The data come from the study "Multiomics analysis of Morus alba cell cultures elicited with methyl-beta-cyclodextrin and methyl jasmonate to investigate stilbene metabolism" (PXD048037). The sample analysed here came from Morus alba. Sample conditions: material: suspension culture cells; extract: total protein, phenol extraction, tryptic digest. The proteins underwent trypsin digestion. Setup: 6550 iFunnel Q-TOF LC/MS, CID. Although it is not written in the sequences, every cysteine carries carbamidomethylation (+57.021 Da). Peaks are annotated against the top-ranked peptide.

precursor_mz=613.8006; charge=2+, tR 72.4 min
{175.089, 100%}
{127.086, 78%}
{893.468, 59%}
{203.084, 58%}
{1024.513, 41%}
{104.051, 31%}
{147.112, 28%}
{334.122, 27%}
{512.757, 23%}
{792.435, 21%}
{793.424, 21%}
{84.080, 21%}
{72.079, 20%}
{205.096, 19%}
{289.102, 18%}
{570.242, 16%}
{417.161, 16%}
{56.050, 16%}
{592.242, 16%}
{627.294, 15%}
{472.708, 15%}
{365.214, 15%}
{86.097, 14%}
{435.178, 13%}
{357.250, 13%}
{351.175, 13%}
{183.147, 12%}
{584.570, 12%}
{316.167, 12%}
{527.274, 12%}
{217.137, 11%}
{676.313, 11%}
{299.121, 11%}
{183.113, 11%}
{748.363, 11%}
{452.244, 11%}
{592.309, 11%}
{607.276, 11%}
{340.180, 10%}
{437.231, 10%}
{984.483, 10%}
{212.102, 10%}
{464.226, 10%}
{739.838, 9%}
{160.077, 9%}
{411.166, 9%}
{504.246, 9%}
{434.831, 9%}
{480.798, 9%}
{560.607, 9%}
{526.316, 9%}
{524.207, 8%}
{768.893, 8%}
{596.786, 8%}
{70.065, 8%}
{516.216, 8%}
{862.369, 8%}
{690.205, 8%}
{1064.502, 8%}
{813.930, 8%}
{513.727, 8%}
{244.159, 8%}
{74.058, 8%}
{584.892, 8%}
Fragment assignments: 84.080 [immonium K-NH3], 86.097 [immonium L/I], 104.051 [immonium M], 147.112 [y1], 175.089 [a2], 203.084 [b2], 334.122 [b3], 365.214 [y3], 417.161 [b4-H2O], 435.178 [b4], 504.246 [y9-NH3++], 512.757 [y9++], 792.435 [y7], 862.369 [b8], 893.468 [y8], 1024.513 [y9]
Top hit: AMMTDLAQAFK - very high, 98%
Modifications: none
Formula: C53H87N13O16S2
Monoisotopic mass: 1225.5835 Da
Mass error: +2.6 ppm
Intensity explained: 44%
Cleavages seen: 5 of 10
Source protein: 3-hydroxybutyryl-CoA dehydratase (L484_009255, W9S3Z6)
Protein positions: 36-46
Observed mass: 1225.587 Da
Order taken from the database: A1-M2, D5-Q8, A9-F10